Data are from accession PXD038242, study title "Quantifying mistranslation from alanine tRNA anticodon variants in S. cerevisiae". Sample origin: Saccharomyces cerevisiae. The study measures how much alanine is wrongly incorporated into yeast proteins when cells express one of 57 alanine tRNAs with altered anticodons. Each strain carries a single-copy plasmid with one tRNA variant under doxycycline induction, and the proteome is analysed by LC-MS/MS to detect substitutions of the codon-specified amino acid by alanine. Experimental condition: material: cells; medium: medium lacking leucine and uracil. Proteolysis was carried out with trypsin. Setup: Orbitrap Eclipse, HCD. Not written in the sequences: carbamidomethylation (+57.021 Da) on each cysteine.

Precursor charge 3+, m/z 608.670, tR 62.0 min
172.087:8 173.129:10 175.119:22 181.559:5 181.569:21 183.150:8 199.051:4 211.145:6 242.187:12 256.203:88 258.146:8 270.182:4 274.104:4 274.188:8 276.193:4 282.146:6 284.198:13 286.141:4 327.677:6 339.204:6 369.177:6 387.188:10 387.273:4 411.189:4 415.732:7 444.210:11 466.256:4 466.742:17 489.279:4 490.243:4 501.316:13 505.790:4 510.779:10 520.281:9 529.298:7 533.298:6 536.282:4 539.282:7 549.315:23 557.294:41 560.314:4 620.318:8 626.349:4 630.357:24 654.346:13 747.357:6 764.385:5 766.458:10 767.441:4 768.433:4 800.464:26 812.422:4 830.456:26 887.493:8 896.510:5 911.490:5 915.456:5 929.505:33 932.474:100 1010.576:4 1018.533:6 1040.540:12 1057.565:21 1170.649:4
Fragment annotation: y1 at 175.12; y2 at 274.19; y3 at 387.27; y4 at 501.32; y5 at 630.36; y6 at 800.46; y7 at 929.51; y8 at 1057.57; y9 at 1170.65; b2 at 258.15; b4 at 444.21; b5 at 557.29; b6 at 654.35; b6++ at 327.68; y7-H2O at 911.49; y8-NH3 at 1040.54; y8-H2O++ at 520.28; b5-H2O at 539.28; a5 at 529.30; a6 at 626.35; int SGE at 274.10; int PLQ at 339.20; int SGEL at 387.19
Candidate sequences:
1) K(ac)SGELPLQEK(ac)ENLVR (confidence 0.85)
Chemical formula: C79H134N22O27 | Calculated monoisotopic mass: 1822.9789 Da | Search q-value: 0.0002 | Source protein: GLC7-interacting protein 3 (GIP3, Q03016) | Protein positions: 976-990 | Protein's organism: Saccharomyces cerevisiae | Neutral mass: 1822.988 Da | Stretches of unproven order: K1-S2, G3-E4